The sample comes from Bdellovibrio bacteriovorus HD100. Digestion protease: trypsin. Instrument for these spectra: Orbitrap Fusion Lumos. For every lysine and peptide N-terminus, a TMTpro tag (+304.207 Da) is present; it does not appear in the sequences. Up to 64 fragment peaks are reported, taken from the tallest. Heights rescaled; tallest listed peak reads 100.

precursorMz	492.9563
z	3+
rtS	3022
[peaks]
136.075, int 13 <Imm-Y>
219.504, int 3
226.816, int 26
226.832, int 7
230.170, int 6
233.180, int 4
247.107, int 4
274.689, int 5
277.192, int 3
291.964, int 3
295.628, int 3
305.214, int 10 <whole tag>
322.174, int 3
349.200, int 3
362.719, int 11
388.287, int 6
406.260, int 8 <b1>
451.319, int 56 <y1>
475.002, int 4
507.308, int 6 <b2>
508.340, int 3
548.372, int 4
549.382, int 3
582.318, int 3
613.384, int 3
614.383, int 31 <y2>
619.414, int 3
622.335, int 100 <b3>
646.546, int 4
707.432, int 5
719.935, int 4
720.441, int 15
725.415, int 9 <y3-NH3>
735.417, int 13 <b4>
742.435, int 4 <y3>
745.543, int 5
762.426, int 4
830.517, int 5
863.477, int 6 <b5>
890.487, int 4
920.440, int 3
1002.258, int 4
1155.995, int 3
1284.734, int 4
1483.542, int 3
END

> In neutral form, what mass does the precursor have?
First m/z − 1.00728, then × 3: 1475.847 Da.

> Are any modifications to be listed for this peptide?
No, nothing to report.

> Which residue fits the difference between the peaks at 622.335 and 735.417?
For a gap of 113.082, the match is leucine or isoleucine (L/I), with residue mass 113.084.

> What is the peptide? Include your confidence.
TTDIQYK (99%)